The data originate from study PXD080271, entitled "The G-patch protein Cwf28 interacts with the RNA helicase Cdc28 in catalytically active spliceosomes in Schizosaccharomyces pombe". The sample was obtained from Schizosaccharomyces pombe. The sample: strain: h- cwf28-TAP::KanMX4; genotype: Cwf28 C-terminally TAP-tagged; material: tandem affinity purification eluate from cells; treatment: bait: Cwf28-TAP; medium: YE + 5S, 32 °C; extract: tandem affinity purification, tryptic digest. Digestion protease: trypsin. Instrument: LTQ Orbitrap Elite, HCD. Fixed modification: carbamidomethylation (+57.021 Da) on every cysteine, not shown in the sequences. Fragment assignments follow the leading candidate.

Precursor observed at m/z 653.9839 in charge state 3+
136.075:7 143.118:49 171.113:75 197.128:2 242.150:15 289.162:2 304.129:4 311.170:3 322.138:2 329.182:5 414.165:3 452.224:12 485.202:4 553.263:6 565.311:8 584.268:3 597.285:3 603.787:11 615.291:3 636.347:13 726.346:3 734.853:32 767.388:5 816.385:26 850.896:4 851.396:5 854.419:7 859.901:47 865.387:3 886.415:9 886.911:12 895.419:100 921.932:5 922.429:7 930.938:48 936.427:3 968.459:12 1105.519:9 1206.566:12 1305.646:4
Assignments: y2 = 289.162 | y3 = 452.224 | y4 = 565.311 | y5 = 636.347 | y6 = 767.388 | y7 = 854.419 | y8 = 968.459 | y9 = 1105.519 | y9^2 = 553.263 | y10 = 1206.566 | y10^2 = 603.787 | y11 = 1305.646 | y12^2 = 734.853 | y13^2 = 816.385 | y14^2 = 859.901 | y15^2 = 895.419 | y16^2 = 930.938 | b2 = 171.113 | b3 = 242.150 | b4 = 329.182 | b11^2 = 597.285 | y12-17^2 = 726.346 | y14-18^2 = 850.896 | y15-18^2 = 886.415 | y15-17^2 = 886.911 | y16-18^2 = 921.932 | y16-17^2 = 922.429 | b4-18 = 311.170 | a2 = 143.118 | int ASY-18 = 304.129 | int ASY = 322.138 | int SYY = 414.165 | int ASYY = 485.202 | imm. Y = 136.075 | y14-18^2 M+1 = 851.396
Best candidate: VAASYYVTHNSMAIYNR
Posterior probability: 0.99
Not ruled out: none close
Calculated monoisotopic mass: 1958.9309 Da
Intensity explained: 98%
Cleavages seen: 15 of 16
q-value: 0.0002
Species: Schizosaccharomyces pombe